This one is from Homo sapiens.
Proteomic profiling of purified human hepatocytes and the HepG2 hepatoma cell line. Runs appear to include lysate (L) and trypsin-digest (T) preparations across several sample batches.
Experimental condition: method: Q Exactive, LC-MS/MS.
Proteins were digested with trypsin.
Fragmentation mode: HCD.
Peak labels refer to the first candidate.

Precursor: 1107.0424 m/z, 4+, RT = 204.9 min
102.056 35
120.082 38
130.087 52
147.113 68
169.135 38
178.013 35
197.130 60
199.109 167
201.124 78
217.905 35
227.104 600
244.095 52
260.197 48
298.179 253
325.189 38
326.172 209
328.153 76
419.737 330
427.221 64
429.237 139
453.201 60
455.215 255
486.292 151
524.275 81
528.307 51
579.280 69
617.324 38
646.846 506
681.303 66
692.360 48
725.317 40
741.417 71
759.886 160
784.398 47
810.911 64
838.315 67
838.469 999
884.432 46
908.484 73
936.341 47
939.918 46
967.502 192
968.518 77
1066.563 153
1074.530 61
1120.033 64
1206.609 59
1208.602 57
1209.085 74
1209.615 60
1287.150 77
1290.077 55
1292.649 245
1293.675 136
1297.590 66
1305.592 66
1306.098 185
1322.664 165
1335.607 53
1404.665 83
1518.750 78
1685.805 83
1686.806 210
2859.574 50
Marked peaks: 102.06 imm E, 120.08 imm F, 130.09 y1-NH3, 147.11 y1, 169.14 int. PV-CO, 197.13 int. PV, 199.11 int. TP, 201.12 int. VT, 227.10 int. EP, 244.10 int. EN, 260.20 y2, 298.18 int. PVT, 326.17 int. EPV, 328.15 int. TPE, 419.74 y8²⁺, 427.22 int. EPVT, 453.20 int. PEPE, 455.22 int. EEPV, 486.29 y4, 524.28 int. PVTPE, 579.28 int. PPSAPE, 646.85 y12²⁺, 741.42 y7, 759.89 y14²⁺, 838.47 y8, 908.48 y17²⁺, 939.92 b15-NH3²⁺, 967.50 y9, 1066.56 y10, 1206.61 b10, 1292.65 y12, 1305.59 b21²⁺, 1306.10 b21²⁺ M+1, 1335.61 b11, 1404.67 y13-NH3, 1518.75 y14
Sequence: YQGPRDFQTLENWM[+15.9949]LQTLNEEPVTPEPEVEPPSAPELK
How sure: 0.90
Other possibilities: none close
Molecular formula: C197H298N48O66S; Cleavages seen: 12 of 37; Taxon: Homo sapiens; Observed mass: 4424.140 Da